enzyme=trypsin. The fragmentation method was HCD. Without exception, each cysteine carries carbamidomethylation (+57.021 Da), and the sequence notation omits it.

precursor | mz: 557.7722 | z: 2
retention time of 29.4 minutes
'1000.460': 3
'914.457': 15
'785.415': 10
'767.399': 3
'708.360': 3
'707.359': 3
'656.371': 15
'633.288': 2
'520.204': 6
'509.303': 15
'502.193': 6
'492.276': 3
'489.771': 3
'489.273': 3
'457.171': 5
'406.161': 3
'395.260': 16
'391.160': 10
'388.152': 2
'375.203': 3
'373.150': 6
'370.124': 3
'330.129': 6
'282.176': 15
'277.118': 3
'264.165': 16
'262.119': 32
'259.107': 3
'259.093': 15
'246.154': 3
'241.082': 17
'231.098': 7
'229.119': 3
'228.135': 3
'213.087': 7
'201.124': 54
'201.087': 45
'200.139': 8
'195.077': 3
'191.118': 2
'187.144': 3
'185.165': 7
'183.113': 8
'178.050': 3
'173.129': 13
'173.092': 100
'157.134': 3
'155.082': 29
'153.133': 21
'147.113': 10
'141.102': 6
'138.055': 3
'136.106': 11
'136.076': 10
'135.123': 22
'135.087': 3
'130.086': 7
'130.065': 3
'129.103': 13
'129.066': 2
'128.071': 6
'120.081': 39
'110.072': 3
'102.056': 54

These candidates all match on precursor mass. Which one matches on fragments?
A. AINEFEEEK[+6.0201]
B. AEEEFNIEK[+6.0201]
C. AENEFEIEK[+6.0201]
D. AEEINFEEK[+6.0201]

AEEEFNIEK[+6.0201] (B).

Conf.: confident, 99%
Ion assignments: 153.133 -> y1+, 282.176 -> y2+, 395.260 -> y3+, 509.303 -> y4+, 656.371 -> y5+, 785.415 -> y6+, 914.457 -> y7+, 201.087 -> b2+, 330.129 -> b3+, 135.123 -> y1-H2O+, 136.106 -> y1-NH3+, 264.165 -> y2-H2O+, 492.276 -> y4-NH3+, 767.399 -> y6-H2O+, 173.092 -> a2+, 200.139 -> internal NI-CO, 228.135 -> internal NI, 231.098 -> internal EE-CO, 241.082 -> internal EE-H2O, 259.093 -> internal EE, 259.107 -> internal EF-H2O, 262.119 -> internal FN, 277.118 -> internal EF, 373.150 -> internal EFN-H2O, 375.203 -> internal FNI, 388.152 -> internal EEF-H2O, 391.160 -> internal EFN, 406.161 -> internal EEF, 520.204 -> internal EEFN, 102.056 -> imm(E), 120.081 -> imm(F)